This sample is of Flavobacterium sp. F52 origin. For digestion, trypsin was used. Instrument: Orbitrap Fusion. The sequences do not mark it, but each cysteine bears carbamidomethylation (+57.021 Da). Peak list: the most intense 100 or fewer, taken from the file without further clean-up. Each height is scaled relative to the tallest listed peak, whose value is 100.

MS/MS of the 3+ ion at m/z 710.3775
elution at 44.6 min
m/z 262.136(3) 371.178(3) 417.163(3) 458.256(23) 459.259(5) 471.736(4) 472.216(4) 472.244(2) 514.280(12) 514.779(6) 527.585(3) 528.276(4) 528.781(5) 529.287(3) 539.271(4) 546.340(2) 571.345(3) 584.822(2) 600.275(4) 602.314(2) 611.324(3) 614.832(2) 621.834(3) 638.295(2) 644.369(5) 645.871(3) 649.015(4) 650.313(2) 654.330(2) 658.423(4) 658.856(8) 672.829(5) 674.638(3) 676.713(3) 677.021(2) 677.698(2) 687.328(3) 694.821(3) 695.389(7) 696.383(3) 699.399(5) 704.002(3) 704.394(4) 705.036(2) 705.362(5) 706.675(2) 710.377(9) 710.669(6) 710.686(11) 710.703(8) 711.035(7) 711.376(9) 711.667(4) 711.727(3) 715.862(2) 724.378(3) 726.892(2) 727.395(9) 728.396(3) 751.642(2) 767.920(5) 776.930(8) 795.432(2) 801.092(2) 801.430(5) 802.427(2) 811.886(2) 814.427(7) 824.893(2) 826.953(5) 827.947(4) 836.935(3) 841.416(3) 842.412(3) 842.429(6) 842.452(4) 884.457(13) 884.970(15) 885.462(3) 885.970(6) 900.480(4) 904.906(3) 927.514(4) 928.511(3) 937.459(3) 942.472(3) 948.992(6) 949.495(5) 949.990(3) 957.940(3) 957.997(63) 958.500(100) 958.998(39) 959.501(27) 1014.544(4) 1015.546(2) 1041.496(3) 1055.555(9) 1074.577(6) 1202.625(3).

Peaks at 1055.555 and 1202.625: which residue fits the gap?
Gap 147.070: phenylalanine (F), residue mass 147.068.

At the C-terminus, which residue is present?
Residue: lysine (K).

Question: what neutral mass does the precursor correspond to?
2128.111 Da, from (m/z − 1.00728) × 3.

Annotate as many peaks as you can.
- 262.136: y2
- 458.256: y4
- 571.345: y5
- 699.399: y6
- 814.427: y7
- 927.514: y8
- 1074.577: y9
- 726.892: y12++
- 826.953: y14++
- 884.457: y15++
- 957.997: y16++
- 1014.544: y17++
- 942.472: b8
- 471.736: b8++
- 1055.555: b9
- 528.276: b9++
- 1202.625: b10
- 715.862: b12++
- 884.970: b15++
- 528.781: y9-H2O++
- 767.920: y13-NH3++
- 948.992: y16-H2O++
- 710.377: prec+++
- 459.259: y4 isotope
- 529.287: y9-H2O++ isotope
- 928.511: y8 isotope
- 949.495: y16-H2O++ isotope
- 949.990: y16-H2O++ 2nd isotope
- 958.500: y16++ isotope
- 958.998: y16++ 2nd isotope
- 959.501: y16++ 3rd isotope

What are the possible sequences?
* TLFDTVHQIFLDQIPVDK (secure)

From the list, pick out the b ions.
b8, b9, b10, b12 and b15.

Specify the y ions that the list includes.
y2, y4, y5, y6, y7, y8, y9, y12, y14, y15, y16 and y17.